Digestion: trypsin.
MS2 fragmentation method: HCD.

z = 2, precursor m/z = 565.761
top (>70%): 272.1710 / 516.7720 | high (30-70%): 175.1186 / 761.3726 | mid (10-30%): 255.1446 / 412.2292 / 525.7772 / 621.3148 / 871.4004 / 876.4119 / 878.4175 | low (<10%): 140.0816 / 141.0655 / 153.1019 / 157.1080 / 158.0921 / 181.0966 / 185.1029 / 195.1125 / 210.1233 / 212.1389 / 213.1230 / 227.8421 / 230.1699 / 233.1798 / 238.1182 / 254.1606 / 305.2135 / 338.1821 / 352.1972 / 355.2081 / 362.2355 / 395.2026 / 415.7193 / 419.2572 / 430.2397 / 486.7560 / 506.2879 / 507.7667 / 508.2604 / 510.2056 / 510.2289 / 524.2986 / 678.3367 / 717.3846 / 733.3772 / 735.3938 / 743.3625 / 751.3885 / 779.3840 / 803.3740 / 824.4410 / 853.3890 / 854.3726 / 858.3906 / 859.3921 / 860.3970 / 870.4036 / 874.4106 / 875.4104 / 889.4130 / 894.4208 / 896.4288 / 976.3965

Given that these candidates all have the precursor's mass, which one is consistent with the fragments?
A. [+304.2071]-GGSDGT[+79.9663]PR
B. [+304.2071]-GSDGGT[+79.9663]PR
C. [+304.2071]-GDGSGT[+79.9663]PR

A - [+304.2071]-GGSDGT[+79.9663]PR. The counts of b and y ions that match are 8 for A, 6 for B and 6 for C.

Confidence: 99%
Ion assignments: {"157.1080": "y1-H2O", "158.0921": "y1-NH3", "175.1186": "y1", "254.1606": "y2-H2O", "255.1446": "y2-NH3", "272.1710": "y2", "305.2135": "cleaved tag", "355.2081": "y3-H3PO4", "362.2355": "b1", "412.2292": "y4-H3PO4", "419.2572": "b2", "506.2879": "b3", "510.2056": "y4", "516.7720": "precursor-H3PO4²⁺", "621.3148": "b4", "678.3367": "b5", "761.3726": "b6-H3PO4"}